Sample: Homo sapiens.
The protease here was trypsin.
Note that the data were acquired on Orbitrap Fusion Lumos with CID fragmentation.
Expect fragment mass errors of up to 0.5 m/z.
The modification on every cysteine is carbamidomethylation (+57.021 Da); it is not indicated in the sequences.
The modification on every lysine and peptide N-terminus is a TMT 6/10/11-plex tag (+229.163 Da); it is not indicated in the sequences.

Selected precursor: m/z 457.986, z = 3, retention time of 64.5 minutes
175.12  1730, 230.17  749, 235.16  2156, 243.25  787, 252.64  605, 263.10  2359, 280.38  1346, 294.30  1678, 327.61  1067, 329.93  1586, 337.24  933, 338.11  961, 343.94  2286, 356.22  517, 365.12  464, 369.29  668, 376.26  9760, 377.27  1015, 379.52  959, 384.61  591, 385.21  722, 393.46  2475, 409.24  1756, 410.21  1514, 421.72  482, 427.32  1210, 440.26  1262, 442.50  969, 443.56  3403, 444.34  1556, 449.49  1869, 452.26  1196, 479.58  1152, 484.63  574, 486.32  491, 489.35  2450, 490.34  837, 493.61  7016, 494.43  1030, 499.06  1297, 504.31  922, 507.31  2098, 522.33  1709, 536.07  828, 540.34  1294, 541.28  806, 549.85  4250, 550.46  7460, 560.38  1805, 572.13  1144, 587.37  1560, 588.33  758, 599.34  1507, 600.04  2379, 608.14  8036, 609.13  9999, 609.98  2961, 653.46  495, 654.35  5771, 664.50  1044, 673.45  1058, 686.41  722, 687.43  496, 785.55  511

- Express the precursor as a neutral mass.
  In daltons, 1370.936, from (m/z − 1.00728) × 3.

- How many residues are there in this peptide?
  A total of 8 residues.

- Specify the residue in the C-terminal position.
  The residue is arginine (R).

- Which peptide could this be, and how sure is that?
  KVVTVLVR
Probability correct: 98%

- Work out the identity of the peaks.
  {"175.12": "y(1)", "294.30": "y(5)^2+ or b(1)^2+", "343.94": "y(6)^2+ or b(2)^2+", "369.29": "y(3)-18", "393.46": "y(7)^2+ or b(3)^2+", "443.56": "b(4)^2+", "452.26": "parent-18^3+", "486.32": "y(4)", "493.61": "b(5)^2+", "549.85": "b(6)^2+", "587.37": "y(5) or b(1)", "599.34": "b(7)^2+"}